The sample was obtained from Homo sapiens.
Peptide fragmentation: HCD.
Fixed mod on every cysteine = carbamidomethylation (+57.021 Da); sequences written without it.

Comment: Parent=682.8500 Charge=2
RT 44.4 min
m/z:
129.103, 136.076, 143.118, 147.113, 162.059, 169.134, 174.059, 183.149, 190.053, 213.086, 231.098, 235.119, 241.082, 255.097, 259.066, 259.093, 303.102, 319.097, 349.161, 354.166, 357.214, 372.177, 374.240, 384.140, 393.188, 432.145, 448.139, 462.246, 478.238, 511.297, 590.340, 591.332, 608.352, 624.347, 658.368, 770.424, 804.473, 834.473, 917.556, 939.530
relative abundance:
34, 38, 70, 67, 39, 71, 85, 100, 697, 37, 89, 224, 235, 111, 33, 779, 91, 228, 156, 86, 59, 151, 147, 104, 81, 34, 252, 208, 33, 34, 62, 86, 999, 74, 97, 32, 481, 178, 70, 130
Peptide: (+42.01)-M(+15.99)EELPVPHNIK - 99%
Modified residues: acetylation on the N-terminus and oxidation on M1 | Elemental formula: C60H97N15O19S | Calculated mass: 1363.6806 Da | Error: +3.6 ppm | Matched intensity: 83% | Protein match: Phytanoyl-CoA hydroxylase-interacting protein-like (PHYHIPL, Q96FC7) | Species: Homo sapiens | Measured neutral mass: 1363.685 Da | Residues whose order the peaks leave open: P5-V6, N9-I10
Marked peaks: y1 +K at 147.11 | y3 +NI at 374.24 | y4 +H at 511.30 | y5 +P at 608.35 | y7 +PV at 804.47 | y8 +L at 917.56 | b1 +(+42.01)-M(+15.99) at 190.05 | b2 +E at 319.10 | b3 +E at 448.14 | y1-H2O at 129.10 | y3-NH3 at 357.21 | y5-NH3 at 591.33 | b2-CH4SO at 255.10 | b3-CH4SO at 384.14 | a1 at 162.06 | internal EE-CO at 231.10 | internal PH at 235.12 | internal EE-H2O at 241.08 | internal EE at 259.09 | internal PHN at 349.16 | internal EEL-H2O at 354.17 | internal EEL at 372.18 | internal PHNI at 462.25 | internal PVPHNI at 658.37